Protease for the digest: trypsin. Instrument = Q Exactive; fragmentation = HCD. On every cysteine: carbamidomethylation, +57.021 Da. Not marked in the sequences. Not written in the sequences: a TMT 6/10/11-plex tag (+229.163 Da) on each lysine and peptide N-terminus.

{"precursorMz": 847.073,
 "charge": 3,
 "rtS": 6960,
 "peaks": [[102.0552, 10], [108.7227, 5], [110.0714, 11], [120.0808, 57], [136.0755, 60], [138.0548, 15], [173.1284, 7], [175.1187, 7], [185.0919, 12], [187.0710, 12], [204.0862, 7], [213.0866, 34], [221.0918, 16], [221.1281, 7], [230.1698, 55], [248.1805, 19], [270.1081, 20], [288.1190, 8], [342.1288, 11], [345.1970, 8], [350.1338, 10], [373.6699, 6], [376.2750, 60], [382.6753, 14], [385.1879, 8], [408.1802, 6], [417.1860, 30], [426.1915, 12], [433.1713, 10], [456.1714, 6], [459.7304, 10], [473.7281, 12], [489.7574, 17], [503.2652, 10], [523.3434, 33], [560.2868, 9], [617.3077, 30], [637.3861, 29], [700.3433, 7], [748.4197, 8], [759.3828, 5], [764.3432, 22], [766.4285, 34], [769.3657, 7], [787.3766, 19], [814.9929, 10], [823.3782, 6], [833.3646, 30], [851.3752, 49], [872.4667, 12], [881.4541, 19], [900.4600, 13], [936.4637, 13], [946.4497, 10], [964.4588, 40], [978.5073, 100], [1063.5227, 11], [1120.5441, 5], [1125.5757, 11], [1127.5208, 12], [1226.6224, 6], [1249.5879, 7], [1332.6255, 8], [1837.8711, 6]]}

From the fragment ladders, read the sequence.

The precursor appears at m/z 847.073 with charge 3+; its neutral mass is 2538.197 Da.

y fragments, read from the C-terminus, starting with one water and one proton (19.018):
y1 376.2750: +357.2572 = K(+229.16)
y2 523.3434: +147.0684 = F
y3 637.3861: +114.0427 = N
y4 766.4285: +129.0424 = E
y5 881.4541: +115.0256 = D
y6 978.5073: +97.0532 = P
y7 1125.5757: +147.0684 = F
y8 1226.6224: +101.0467 = T
Taking the last y ion from MH+ leaves 1312.58 = a stretch that the mass alone does not identify

b ladder, read from the N-terminal end, beginning with a proton (1.007):
b1 345.1970: +344.1897 = D with the terminal +229.16
b3 503.2652: +158.0682 = possibly A + S, or G + T (order not shown)
b4 560.2868: +57.0216 = G
b5 617.3077: +57.0209 = G
b6 764.3432: +147.0355 = M(+15.99)
b7 851.3752: +87.0320 = S
b8 964.4588: +113.0836 = L/I
b9 1127.5208: +163.0620 = Y

Between the cleavages of b 1127.5208 and y 1226.6224, by the precursor mass: 186.07 = possibly W, or A + D, or E + G (order not shown)

Partial sequence: D(158.0682 Da)GGM[Oxidation]SLY(186.07 Da)TFPDENFK. L = Leu or Ile.

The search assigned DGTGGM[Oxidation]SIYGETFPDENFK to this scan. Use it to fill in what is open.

158.0682: GT, 158.069 by calculation
186.07: GE, 186.064 by calculation
The peptide's calculated mass is 2538.199 Da.

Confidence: confident
Assigned peaks:
376.28 → y1
523.34 → y2
637.39 → y3
766.43 → y4
881.45 → y5
978.51 → y6
489.76 → y6++
1125.58 → y7
1226.62 → y8
345.20 → b1
503.27 → b3
560.29 → b4
617.31 → b5
764.34 → b6
851.38 → b7
964.46 → b8
1127.52 → b9
748.42 → y4-H2O
700.34 → b6-CH4SO
787.38 → b7-CH4SO
833.36 → b7-H2O
900.46 → b8-CH4SO
946.45 → b8-H2O
1063.52 → b9-CH4SO
1120.54 → b10-CH4SO
1249.59 → b11-CH4SO
823.38 → a7
936.46 → a8
185.09 → int PD-CO
187.07 → int GE
213.09 → int PD
221.09 → int YG
270.11 → int GET-H2O
288.12 → int GET
342.13 → int PDE
350.13 → int YGE
456.17 → int PDEN
102.06 → immonium E
120.08 → immonium F
136.08 → immonium Y
230.17 → whole tag